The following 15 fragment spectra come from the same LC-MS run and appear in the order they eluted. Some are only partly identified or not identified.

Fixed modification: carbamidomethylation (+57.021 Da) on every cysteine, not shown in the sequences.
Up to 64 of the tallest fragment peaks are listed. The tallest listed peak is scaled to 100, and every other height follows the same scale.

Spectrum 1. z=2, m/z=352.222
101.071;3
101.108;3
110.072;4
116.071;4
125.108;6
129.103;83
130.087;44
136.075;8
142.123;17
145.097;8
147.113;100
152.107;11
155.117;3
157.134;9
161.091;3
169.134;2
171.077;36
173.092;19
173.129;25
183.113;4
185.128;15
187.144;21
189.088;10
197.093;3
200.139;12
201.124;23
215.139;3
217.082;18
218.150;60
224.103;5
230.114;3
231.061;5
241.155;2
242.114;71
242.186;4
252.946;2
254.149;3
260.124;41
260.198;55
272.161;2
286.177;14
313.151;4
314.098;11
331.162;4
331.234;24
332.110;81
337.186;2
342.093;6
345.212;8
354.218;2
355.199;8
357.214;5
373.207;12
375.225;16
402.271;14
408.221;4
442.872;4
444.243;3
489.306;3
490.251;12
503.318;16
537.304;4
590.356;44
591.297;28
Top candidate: ISTALAK (favoured); ISTAALK (outside chance)
The evidence is split between these peptides.
Fragment assignments for the first candidate: immonium K = 101.108, y1-H2O+ = 129.103, y1-NH3+ = 130.087, y1+ = 147.113, a2+ = 173.129, b2-H2O+ = 183.113, y2-H2O+ = 200.139, b2+ = 201.124, y2+ = 218.150, internal STA-H2O = 242.114, internal STA = 260.124, internal TAL = 286.177, y3+ = 331.234, a4+ = 345.212, b4-H2O+ = 355.199, internal TALA = 357.214, b4+ = 373.207, y4+ = 402.271, y5+ = 503.318, y6+ = 590.356

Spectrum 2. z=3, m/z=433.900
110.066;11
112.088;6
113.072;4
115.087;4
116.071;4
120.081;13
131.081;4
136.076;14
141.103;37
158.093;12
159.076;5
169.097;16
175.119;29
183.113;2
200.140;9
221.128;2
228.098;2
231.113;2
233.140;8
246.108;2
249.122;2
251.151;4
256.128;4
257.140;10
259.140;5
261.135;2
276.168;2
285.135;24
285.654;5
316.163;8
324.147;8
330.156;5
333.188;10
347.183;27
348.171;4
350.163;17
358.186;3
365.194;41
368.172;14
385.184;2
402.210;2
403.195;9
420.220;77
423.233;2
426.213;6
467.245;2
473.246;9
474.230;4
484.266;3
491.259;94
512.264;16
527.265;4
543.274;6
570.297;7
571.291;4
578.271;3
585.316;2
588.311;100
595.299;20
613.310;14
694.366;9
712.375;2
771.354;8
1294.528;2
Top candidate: NIHFTVPASGTR (secure)
Chemical formula: C57H90N18O17
Share of listed intensity explained: 83%
Fragment assignments: immonium R-NH3 = 112.088, immonium F = 120.081, internal AS-CO = 131.081, internal PA-CO = 141.103, y1-NH3+ = 158.093, internal AS = 159.076, internal PA = 169.097, y1+ = 175.119, a2+ = 200.140, internal FT-CO = 221.128, internal SGT-H2O = 228.098, internal FT-H2O = 231.113, internal SGT = 246.108, internal FT = 249.122, internal IH = 251.151, internal PAS = 256.128, internal HF-CO = 257.140, y2-NH3+ = 259.140, y2+ = 276.168, internal HF = 285.135, y6-H2O++ = 285.654, y3-NH3+ = 316.163, y3+ = 333.188, b3-H2O+ = 347.183, b3-NH3+ = 348.171, b3+ = 365.194, y4-H2O+ = 402.210, y4-NH3+ = 403.195, y4+ = 420.220, y5-H2O+ = 473.246, y5-NH3+ = 474.230, a4+ = 484.266, y5+ = 491.259, b4+ = 512.264, y6-H2O+ = 570.297, a5+ = 585.316, y6+ = 588.311, b5-H2O+ = 595.299, b5+ = 613.310, b6-H2O+ = 694.366, b6+ = 712.375

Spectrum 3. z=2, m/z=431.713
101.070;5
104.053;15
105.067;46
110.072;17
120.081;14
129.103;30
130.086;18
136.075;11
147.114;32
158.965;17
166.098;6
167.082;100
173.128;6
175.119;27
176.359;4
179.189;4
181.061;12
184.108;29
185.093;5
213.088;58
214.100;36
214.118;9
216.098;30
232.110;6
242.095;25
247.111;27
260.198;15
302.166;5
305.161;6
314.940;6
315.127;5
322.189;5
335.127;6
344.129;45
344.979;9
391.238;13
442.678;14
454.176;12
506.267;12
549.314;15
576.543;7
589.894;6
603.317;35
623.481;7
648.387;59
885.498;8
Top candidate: QMPDMLK (probable)
Chemical formula: C36H63N9O11S2
Share of listed intensity explained: 30%
Fragment assignments: a1+ = 101.070, immonium M = 104.053, y1-H2O+ = 129.103, y1-NH3+ = 130.086, y1+ = 147.114, a2+ = 232.110, b2-H2O+ = 242.095, y2+ = 260.198, y5++ = 302.166, internal MPD = 344.129, y3+ = 391.238, b4-H2O+ = 454.176, y4+ = 506.267, y5+ = 603.317

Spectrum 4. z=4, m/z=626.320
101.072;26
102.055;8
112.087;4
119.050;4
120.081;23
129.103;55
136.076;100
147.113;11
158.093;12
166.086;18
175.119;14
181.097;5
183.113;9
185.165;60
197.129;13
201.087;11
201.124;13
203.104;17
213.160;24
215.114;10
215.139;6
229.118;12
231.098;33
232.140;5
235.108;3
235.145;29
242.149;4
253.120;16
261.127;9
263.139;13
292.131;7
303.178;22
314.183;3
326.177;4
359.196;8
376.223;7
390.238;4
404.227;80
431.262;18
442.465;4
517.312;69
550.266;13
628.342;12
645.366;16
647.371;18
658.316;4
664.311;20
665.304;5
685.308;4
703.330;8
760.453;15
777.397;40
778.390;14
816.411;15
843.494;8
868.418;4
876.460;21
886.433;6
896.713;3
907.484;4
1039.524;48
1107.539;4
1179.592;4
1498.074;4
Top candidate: SKAEAESLYQSKYEELQITAGR selected as M+1 (probable)
Chemical formula: C108H173N29O39
Share of listed intensity explained: 39%
Fragment assignments: immonium Q = 101.072, immonium E = 102.055, immonium R-NH3 = 112.087, immonium Y = 136.076, y1-NH3+ = 158.093, y1+ = 175.119, y2-NH3+ = 215.114, y2+ = 232.140, y3+ = 303.178, y6-H2O++ = 314.183, y4+ = 404.227, y5+ = 517.312, y6-NH3+ = 628.342, y6+ = 645.366, b7-H2O+ = 685.308, b7+ = 703.330, b8+ = 816.411, b10+ = 1107.539, y10+ = 1179.592

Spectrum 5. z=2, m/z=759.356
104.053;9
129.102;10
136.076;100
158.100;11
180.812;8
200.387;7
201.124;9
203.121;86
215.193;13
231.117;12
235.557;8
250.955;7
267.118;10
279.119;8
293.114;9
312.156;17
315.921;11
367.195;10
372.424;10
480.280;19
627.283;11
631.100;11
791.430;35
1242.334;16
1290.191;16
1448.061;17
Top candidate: MVYEGM(ox)PVDIGYK (probable)
Chemical formula: C68H104N14O21S2
Share of listed intensity explained: 64%
Fragment assignments: immonium M = 104.053, y1-H2O+ = 129.102, immonium Y = 136.076, a2+ = 203.121, b2+ = 231.117, internal YE = 293.114, internal PVD = 312.156, y3+ = 367.195, y4+ = 480.280, y7+ = 791.430

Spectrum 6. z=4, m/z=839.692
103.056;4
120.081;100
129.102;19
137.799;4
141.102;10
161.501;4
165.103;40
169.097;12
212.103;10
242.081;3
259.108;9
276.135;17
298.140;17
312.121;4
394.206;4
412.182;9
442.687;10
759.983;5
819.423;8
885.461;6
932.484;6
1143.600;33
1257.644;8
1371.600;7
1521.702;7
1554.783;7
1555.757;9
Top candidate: FQGGTTLVLTAKEDAVGIPAENPNLSDDVQKK (uncertain)
Fragment assignments: immonium F = 120.081, y1-H2O+ = 129.102, internal PA-CO = 141.102, internal PA = 169.097, internal NP = 212.103, b2-NH3+ = 259.108, b2+ = 276.135, internal PAE = 298.140, internal PAEN = 412.182, y7+ = 819.423, y10+ = 1143.600, y11+ = 1257.644, y14+ = 1554.783

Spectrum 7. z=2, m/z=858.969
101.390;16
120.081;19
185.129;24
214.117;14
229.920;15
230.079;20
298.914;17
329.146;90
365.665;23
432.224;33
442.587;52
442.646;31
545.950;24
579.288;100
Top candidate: none found

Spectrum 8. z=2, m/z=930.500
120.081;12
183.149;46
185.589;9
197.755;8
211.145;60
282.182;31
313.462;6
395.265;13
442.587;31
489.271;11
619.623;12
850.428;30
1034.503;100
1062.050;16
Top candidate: IPIAFNGLPSPYTNEVK (probable)
Chemical formula: C87H134N20O25
Share of listed intensity explained: 79%
Fragment assignments: immonium F = 120.081, a2+ = 183.149, b2+ = 211.145, internal PIA = 282.182, b4+ = 395.265, y4+ = 489.271, y7+ = 850.428, y9+ = 1034.503

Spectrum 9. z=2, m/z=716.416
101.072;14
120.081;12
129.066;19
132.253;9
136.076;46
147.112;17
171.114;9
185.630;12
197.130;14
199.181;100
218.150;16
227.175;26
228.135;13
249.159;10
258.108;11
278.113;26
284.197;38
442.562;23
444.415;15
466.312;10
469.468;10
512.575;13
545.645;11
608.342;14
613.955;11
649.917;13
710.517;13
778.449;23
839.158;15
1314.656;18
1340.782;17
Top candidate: LLGAEGLGIYNLAK (probable)
Chemical formula: C66H110N16O19
Share of listed intensity explained: 62%
Fragment assignments: internal GA-CO = 101.072, internal GA = 129.066, immonium Y = 136.076, y1+ = 147.112, internal LG = 171.114, a2+ = 199.181, y2+ = 218.150, b2+ = 227.175, internal NL = 228.135, internal GAE = 258.108, internal YN = 278.113, b3+ = 284.197, y5+ = 608.342, y7+ = 778.449

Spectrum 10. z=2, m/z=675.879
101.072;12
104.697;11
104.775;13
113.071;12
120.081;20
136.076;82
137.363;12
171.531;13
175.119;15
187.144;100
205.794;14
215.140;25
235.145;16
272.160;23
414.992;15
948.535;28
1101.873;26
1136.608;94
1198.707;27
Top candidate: TLGMSELAIFIR (favoured)
Fragment assignments: immonium F = 120.081, y1+ = 175.119, a2+ = 187.144, b2+ = 215.140, b3+ = 272.160, y8+ = 948.535, y10+ = 1136.608

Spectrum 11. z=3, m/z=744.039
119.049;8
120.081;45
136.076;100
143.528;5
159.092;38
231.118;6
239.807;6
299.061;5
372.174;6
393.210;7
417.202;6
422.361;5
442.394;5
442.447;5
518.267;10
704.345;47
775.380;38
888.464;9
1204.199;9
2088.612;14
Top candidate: LLEEAQNYAFYLAWTNQR (uncertain)
Fragment assignments: immonium F = 120.081, immonium Y = 136.076, immonium W = 159.092, internal LEE = 372.174, y4+ = 518.267, y5+ = 704.345, y6+ = 775.380, y7+ = 888.464

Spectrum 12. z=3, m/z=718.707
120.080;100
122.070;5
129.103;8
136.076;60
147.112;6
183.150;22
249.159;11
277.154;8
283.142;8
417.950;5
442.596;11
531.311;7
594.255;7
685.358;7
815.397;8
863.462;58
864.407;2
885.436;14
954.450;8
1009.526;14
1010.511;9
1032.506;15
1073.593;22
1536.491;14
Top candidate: RAGLETGEAFIPFTWFSPK (probable)
Chemical formula: C103H148N24O27
Share of listed intensity explained: 35%
Fragment assignments: immonium F = 120.080, y1-H2O+ = 129.103, y1+ = 147.112, b7+ = 685.358, b9+ = 885.436, b10+ = 1032.506

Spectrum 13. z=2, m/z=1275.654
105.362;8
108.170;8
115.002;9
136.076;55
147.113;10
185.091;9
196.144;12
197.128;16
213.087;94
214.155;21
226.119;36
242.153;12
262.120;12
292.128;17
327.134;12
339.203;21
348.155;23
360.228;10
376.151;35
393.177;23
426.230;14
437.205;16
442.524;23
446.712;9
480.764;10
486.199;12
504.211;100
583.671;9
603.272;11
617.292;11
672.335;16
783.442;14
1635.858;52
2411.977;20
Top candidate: QLPDYQVAPQLSTYYYIFNVK (probable)
Chemical formula: C122H176N26O34
Share of listed intensity explained: 47%
Fragment assignments: immonium Y = 136.076, y1+ = 147.113, a2+ = 214.155, b2+ = 242.153, b3+ = 339.203, y3+ = 360.228, internal PDY = 376.151, b4-NH3+ = 437.205, internal PDYQ = 504.211, b5+ = 617.292, y6+ = 783.442, y13+ = 1635.858

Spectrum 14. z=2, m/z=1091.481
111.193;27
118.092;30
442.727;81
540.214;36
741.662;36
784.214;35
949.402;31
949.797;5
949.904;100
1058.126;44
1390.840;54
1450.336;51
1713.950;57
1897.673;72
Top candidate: none found

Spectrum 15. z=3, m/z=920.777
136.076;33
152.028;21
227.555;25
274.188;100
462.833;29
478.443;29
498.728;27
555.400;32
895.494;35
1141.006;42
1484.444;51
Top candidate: not identified

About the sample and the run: Experimental condition: material: cell pellet. The digest was prepared with trypsin. Spectra from Q Exactive.